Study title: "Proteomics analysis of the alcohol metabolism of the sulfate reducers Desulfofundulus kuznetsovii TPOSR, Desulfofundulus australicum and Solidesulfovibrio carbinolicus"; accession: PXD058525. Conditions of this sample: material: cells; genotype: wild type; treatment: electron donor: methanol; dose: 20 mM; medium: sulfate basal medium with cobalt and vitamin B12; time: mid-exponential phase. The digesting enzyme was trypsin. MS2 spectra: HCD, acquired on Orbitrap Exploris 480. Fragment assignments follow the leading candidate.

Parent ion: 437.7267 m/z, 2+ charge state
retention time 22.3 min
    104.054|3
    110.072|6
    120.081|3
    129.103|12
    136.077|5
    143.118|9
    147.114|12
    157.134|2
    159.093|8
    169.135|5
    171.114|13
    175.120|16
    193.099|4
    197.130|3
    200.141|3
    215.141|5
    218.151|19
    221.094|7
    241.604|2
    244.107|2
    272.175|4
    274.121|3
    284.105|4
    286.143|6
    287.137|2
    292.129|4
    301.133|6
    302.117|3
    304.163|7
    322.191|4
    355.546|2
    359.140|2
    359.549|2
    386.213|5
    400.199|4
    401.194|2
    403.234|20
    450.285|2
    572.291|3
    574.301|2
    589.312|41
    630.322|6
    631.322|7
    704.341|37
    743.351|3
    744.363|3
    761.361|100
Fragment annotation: 175.12 (y1), 304.16 (y2), 403.23 (y3), 589.31 (y4), 704.34 (y5), 761.36 (y6), 171.11 (b2), 286.14 (b3), 287.14 (y2-NH3), 572.29 (y4-NH3), 743.35 (y6-H2O), 143.12 (a2), 274.12 (internal DW-CO), 302.12 (internal DW), 359.14 (internal GDW), 159.09 (Imm-W)
Candidate: LGDWVER
Certainty: firm, 99%
PTMs: none
Chemical formula: C39H59N11O12
Calculated mass: 873.4345 Da
Bonds covered: 6 of 6
Precursor neutral mass: 873.439 Da
Residues whose order the peaks leave open: none